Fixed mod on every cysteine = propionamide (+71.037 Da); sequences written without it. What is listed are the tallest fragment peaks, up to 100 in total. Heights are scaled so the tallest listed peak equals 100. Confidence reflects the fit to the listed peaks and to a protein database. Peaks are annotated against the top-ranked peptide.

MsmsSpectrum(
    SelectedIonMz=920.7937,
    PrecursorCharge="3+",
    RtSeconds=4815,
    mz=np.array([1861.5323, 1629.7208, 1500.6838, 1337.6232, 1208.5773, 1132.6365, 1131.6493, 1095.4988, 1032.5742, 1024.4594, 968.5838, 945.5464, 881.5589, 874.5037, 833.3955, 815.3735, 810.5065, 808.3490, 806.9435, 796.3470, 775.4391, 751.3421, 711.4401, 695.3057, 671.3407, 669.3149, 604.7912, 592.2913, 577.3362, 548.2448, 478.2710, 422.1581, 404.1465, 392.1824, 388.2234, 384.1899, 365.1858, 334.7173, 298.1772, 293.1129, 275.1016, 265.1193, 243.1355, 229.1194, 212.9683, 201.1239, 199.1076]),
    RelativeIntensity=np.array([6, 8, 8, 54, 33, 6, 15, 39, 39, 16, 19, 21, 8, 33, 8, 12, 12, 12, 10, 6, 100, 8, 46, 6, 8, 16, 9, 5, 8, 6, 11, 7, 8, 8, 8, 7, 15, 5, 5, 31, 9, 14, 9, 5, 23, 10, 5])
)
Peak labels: 365.1858 -> y3; 478.2710 -> y4; 577.3362 -> y5; 775.4391 -> y7; 388.2234 -> y7++; 874.5037 -> y8; 945.5464 -> y9; 1032.5742 -> y10; 1131.6493 -> y11; 695.3057 -> b6; 796.3470 -> b7; 1024.4594 -> b9; 1095.4988 -> b10; 548.2448 -> b10++; 1208.5773 -> b11; 604.7912 -> b11++; 1337.6232 -> b12; 669.3149 -> b12++; 1500.6838 -> b13; 1629.7208 -> b14; 815.3735 -> b14++; 711.4401 -> y7-CH4SO; 810.5065 -> y8-CH4SO; 968.5838 -> y10-CH4SO; 199.1076 -> int(PT); 201.1239 -> int(TV); 229.1194 -> int(DI); 243.1355 -> int(LE); 265.1193 -> int(EY-CO); 275.1016 -> int(EY-H2O); 293.1129 -> int(EY); 298.1772 -> int(VPT); 392.1824 -> int(YEV); 404.1465 -> int(EYE-H2O); 422.1581 -> int(EYE)
Leading candidate: VDIDDHTDLALEYEVSAVPTVLAM[Oxidation]K
Estimated confidence: very high
Bond coverage: 15 of 24 | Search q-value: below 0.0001 | Neutral mass: 2759.359 Da | Order not shown by the fragments: V1-H6, D8-L9, P19-T20, A23-K25

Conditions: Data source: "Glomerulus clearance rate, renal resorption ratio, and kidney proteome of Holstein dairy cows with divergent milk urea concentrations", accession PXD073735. Origin (species): Bos taurus. Recorded for this sample: strain: German Holstein; material: kidney cortex and medulla; medium: total mixed ration, 15% crude protein. The digesting enzyme was trypsin. Data were collected on Q Exactive HF.